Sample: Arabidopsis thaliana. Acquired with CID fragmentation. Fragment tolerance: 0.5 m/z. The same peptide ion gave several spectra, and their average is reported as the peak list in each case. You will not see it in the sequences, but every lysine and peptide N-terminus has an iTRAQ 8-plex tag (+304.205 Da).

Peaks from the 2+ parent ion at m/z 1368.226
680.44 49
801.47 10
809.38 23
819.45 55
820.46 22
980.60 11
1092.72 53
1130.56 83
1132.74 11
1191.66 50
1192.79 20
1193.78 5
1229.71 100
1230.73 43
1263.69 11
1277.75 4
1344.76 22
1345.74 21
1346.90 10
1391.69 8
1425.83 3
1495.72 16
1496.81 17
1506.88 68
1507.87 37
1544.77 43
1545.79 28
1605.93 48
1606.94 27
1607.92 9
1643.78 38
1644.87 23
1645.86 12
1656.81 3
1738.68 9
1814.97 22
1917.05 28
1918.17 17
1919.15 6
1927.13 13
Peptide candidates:
1. LFDELGIVAEDVPVDEFTPLGR [90%]
Matched intensity: 86%
Bonds covered: 8 of 21
Source protein: Isopentenyl-diphosphate Delta-isomerase I, chloroplastic (IPP1, Q38929)
Residues whose order the peaks leave open: L1-D3, L5-I7, A9-E10, P13-D15, E16-R22
Assignments:
819.45,y7
1130.56,y10 +PVD
1229.71,y11 +V
1344.76,y12 +D
1544.77,y14 +AE
1643.78,y15 +V
1927.13,y18 +LGI
680.44,b3 +LFD
809.38,b4 +E
1092.72,b7 +LGI
1191.66,b8 +V
1391.69,b10 +AE
1506.88,b11 +D
1605.93,b12 +V
1917.05,b15 +PVD
801.47,y7-H2O
820.46,y7 M+1
1192.79,b8 M+1
1230.73,y11 M+1
1345.74,y12 M+1
1507.87,b11 M+1
1545.79,y14 M+1
1606.94,b12 M+1
1644.87,y15 M+1
1918.17,b15 M+1